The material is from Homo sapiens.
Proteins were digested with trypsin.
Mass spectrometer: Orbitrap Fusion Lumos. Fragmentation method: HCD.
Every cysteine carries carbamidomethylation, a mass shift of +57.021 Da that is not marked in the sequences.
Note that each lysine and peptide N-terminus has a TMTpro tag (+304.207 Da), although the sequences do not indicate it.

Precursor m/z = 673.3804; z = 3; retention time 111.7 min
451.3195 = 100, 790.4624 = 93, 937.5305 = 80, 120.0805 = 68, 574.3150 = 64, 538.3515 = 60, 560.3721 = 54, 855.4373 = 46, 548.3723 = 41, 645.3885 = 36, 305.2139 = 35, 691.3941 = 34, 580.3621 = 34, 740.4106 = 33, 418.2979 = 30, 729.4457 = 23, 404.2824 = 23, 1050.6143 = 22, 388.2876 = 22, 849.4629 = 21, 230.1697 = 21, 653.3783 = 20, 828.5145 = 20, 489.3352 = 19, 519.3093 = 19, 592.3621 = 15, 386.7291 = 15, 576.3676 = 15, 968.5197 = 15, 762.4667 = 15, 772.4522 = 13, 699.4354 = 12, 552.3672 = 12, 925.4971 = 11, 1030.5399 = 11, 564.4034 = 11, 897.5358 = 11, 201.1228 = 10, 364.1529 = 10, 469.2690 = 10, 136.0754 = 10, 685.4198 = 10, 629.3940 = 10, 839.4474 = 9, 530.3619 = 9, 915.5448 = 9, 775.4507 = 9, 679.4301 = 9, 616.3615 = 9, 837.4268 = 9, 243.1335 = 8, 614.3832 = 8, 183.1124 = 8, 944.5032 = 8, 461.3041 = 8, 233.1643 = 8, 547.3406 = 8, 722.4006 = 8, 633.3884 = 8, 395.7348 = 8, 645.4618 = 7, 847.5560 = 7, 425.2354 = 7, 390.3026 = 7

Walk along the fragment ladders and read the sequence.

In neutral form, the 3+ precursor at m/z 673.3804 has a mass of 2017.119 Da.

y-ion ladder, read starting at the C-terminus, from H2O plus a proton (19.018):
y1 451.3195: +432.3017 = K(+304.21)
y2 538.3515: +87.0320 = S
y3 653.3783: +115.0268 = D
y4 740.4106: +87.0323 = S
y5 855.4373: +115.0267 = D
y6 968.5197: +113.0824 = L/I
Last y -> MH+ (whole peptide): 1049.61 = residues not identified by this step

b series read N-terminus first; origin at a proton (1.007):
b1 418.2979: +417.2906 = L/I with the terminal +304.21
b2 547.3406: +129.0427 = E
b4 691.3941: +144.0535 = a gap that fits G + S (order open)
b5 790.4624: +99.0683 = V
b6 937.5305: +147.0681 = F
b7 1050.6143: +113.0838 = L/I

Reading, N- to C-terminus: LE<gap 144.0535>VFLLDSDSK (unresolved stretches are given as masses). Mass does not tell L from I, so L stands for either.

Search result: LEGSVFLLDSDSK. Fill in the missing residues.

- GS: calculated 144.053, observed 144.0535
The peptide's calculated mass is 2017.123 Da.

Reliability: confident, 99%
Explained peaks:
120.0805  F immonium
305.2139  tag ion
390.3026  a1
418.2979  b1
451.3195  y1
538.3515  y2
547.3406  b2
576.3676  a3
653.3783  y3
691.3941  b4
722.4006  y4-H2O
740.4106  y4
762.4667  a5
772.4522  b5-H2O
790.4624  b5
837.4268  y5-H2O
855.4373  y5
937.5305  b6
968.5197  y6
1050.6143  b7